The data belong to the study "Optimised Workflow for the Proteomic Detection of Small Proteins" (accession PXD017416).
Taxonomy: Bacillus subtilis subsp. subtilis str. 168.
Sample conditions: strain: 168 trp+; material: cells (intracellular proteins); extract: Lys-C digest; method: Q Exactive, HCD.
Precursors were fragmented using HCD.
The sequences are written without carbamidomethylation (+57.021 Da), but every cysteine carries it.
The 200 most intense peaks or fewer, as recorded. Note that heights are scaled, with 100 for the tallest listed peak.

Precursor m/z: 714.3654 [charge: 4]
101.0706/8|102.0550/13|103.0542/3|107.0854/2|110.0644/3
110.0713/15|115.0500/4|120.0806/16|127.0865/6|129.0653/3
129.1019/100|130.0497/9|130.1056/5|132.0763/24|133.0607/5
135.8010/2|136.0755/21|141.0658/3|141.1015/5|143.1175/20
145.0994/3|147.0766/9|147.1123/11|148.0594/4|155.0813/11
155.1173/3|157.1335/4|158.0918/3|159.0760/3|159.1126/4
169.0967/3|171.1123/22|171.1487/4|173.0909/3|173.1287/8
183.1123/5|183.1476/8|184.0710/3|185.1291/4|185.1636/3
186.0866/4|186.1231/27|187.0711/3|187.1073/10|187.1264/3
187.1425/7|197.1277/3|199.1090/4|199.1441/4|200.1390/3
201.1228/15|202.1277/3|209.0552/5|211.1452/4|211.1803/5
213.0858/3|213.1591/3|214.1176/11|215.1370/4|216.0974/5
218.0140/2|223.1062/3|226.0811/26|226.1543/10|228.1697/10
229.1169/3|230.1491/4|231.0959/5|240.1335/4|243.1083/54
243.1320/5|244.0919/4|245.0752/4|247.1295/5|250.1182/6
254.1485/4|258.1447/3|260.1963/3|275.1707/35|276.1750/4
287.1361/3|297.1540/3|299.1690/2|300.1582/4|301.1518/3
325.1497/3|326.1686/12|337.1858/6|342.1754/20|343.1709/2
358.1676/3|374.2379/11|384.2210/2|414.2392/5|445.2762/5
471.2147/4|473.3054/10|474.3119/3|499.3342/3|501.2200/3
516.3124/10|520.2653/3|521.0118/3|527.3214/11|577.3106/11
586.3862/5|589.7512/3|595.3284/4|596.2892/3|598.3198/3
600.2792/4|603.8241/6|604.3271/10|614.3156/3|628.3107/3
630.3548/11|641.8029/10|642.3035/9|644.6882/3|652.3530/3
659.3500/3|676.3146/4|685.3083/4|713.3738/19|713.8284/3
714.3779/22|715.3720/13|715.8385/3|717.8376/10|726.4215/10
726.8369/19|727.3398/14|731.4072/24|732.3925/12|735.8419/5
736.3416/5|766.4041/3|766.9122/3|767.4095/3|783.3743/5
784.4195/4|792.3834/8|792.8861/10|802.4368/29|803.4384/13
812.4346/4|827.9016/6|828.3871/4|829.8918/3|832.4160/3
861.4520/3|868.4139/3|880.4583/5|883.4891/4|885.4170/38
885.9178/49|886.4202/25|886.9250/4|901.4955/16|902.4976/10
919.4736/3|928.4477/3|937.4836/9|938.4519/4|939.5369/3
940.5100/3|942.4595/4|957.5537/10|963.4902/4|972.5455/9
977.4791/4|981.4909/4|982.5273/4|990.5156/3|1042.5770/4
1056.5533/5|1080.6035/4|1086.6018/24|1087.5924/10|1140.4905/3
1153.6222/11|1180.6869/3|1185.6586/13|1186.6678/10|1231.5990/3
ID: AVISHRSGETEDSTIADIAVATNAGQIK 98%
Error: -5.0 ppm | Backbone bonds with an ion: 16 of 27 | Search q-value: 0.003 | Taxon: Bacillus subtilis | Order not shown by the fragments: A1-V2, I3-E9, T10-D12, S13-T14, G25-Q26
Ions assigned: 147.1123 y1+, 260.1963 y2+, 445.2762 y4+, 516.3124 y5+, 630.3548 y6+, 731.4072 y7+, 802.4368 y8+, 972.5455 y10+, 171.1123 b2+, 937.4836 b9+, 641.8029 b12++, 735.8419 b14++, 792.3834 b15++, 827.9016 b16++, 885.4170 b17++, 628.3107 b18+++, 977.4791 b19++, 129.1019 y1-H2O+, 883.4891 y9-H2O+, 919.4736 b9-H2O+, 676.3146 b13-H2O++, 726.8369 b14-H2O++, 783.3743 b15-H2O++, 143.1175 a2+, 243.1083 NAG internal, 287.1361 ATN internal, 299.1690 GQI internal, 101.0706 Q immonium, 102.0550 E immonium, 110.0713 H immonium, 130.1056 y1-H2O+ 13C, 642.3035 b12++ 13C, 727.3398 b14-H2O++ 13C, 736.3416 b14++ 13C, 792.8861 b15++ 13C, 803.4384 y8+ 13C, 885.9178 b17++ 13C, 886.4202 b17++ 13C2, 886.9250 b17++ 13C3